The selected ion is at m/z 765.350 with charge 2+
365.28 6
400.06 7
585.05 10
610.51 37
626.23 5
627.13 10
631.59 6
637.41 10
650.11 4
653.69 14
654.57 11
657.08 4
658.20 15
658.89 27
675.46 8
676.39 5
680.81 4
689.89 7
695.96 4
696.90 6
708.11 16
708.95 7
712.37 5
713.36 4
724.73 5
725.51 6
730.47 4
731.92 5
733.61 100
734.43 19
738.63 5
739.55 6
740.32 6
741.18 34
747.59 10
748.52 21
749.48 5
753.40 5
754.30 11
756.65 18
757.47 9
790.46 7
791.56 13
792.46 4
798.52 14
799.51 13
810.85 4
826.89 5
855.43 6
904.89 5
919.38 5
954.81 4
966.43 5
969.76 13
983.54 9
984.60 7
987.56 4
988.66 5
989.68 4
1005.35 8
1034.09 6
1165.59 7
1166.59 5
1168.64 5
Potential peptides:
* DVFGKQDLM[+15.9949]DSMK: 0.95
Formula: C64H104N16O23S2
Calculated mass: 1528.6902 Da
Intensity explained: 19%
Bonds covered: 6 of 12
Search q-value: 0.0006
Protein match: amidophosphoribosyltransferase (CHLRE_05g234638v5, A0A2K3DSL4)
Residues: 133-145
Neutral mass: 1528.685 Da
Fragment matches: {"y3": 365.28, "y7": 855.43, "y8": 983.54, "y10": 1168.64, "y10(2+)": 585.05, "y12(2+)": 708.11, "b6": 675.46, "b7": 790.46, "b10": 1165.59, "y8-NH3": 966.43, "y5 or b11(2+)": 627.13, "p-H2O(2+)": 756.65, "b6 isotope": 676.39, "y8 isotope": 984.60, "b10 isotope": 1166.59}

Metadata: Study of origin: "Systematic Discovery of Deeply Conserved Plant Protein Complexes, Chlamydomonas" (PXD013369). Source organism: Chlamydomonas reinhardtii. Sample details: run type: fraction series; strain: UTEX 2337 (cell wall-less); material: whole cells; extract: nuclear extract (CelLytic PN kit); method: size exclusion fractionation (BioSep-SEC-s4000), Orbitrap Fusion; fraction: 27. Cleaved with trypsin. The fragment scans are low resolution (about ±0.5 m/z).